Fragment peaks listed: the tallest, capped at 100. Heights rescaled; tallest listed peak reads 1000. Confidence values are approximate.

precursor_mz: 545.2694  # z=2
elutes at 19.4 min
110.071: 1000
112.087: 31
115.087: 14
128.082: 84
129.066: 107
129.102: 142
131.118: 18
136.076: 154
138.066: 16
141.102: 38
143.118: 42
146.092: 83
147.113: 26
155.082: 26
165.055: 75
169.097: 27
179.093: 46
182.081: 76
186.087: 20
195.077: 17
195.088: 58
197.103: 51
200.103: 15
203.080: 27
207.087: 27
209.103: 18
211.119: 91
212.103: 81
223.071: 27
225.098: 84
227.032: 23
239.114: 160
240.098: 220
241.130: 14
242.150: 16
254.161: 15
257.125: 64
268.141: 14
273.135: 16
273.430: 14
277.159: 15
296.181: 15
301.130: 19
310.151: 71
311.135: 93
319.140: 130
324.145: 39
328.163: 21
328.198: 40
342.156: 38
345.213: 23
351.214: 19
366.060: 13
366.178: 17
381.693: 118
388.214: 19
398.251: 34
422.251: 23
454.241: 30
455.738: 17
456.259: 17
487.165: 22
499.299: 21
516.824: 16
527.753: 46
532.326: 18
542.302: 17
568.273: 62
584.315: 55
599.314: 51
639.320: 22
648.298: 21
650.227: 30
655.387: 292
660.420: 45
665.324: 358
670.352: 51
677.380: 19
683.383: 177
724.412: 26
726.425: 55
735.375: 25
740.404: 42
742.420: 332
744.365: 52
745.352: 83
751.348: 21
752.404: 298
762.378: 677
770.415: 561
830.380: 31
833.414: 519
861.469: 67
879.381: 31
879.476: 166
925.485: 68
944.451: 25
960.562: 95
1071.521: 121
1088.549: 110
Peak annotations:
| m/z | ion |
|---|---|
| 182.08 | y1 +Y |
| 568.27 | y4 +RET |
| 665.32 | y5 +P |
| 762.38 | y6 +P |
| 381.69 | y6^2+ |
| 833.41 | y7 +A |
| 257.13 | b2 +QQ |
| 328.16 | b3 +A |
| 648.30 | y5-17 |
| 744.37 | y6-18 |
| 745.35 | y6-17 |
| 944.45 | y8-17 |
| 239.11 | b2-18 |
| 240.10 | b2-17 |
| 310.15 | b3-18 |
| 311.14 | b3-17 |
| 351.21 | int PPR |
| 422.25 | int APPR |
| 112.09 | immonium R-17 |
| 136.08 | immonium Y |
Top candidate: QQAPPRETY
Confidence: very high, 98%
Precursor error: -0.8 ppm; Cleavages seen: 5 of 8; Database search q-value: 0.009; From protein: Natural resistance-associated macrophage protein 1 (SLC11A1, P49279); Residues: 30-38; Protein's organism: Homo sapiens; Observed mass: 1088.524 Da
Apparently also in the isolation window: LQREGVSHY [z=2] - b2 242.15, y2 319.14, b3 398.25, b5 584.32, b6 683.38, b7 770.42

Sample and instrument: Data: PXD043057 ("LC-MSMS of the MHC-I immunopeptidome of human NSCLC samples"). The biological material was derived from Homo sapiens. Experimental condition: material: lung tumor tissue; clinical group: non-small cell lung carcinoma; extract: MHC class I immunoprecipitation (W6/32), eluted peptides. No enzymatic digestion preceded the measurement of these peptides. Mass spectrometer: orbitrap.